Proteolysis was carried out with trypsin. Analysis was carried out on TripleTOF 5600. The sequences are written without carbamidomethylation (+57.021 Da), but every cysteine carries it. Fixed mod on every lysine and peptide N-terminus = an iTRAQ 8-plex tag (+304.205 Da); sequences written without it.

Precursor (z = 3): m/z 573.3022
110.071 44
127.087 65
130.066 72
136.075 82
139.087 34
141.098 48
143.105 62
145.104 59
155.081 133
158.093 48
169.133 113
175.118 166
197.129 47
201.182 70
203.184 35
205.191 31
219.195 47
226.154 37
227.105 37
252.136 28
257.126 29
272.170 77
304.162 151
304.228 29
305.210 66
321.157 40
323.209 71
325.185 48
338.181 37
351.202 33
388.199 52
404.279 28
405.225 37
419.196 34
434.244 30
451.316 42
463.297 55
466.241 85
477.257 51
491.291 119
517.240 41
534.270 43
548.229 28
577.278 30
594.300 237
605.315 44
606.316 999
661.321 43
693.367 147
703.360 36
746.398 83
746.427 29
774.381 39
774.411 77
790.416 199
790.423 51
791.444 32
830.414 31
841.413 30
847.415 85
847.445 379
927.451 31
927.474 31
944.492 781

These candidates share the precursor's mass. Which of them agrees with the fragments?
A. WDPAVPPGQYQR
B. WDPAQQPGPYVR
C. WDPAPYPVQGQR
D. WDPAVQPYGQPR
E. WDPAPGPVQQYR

Answer: E

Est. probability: 99%
Ion assignments:
606.316	b2
944.492	y8
847.445	y7
594.300	y4
175.118	y1
693.367	y5
155.081	PG internal
491.291	b1
169.133	PV-28 internal
466.241	y3
136.075	imm(Y)
774.411	b4
305.210	whole tag
127.087	PG-28 internal
463.297	a1
790.423	y6
325.185	PVQ internal
158.093	y1-17
197.129	PV internal
605.315	y11-18^2
321.157	y2-17
338.181	y2
703.360	b3
351.202	PGPV internal
830.414	y7-17
927.474	y8-17
577.278	y4-17
257.126	QQ internal
252.136	PGP internal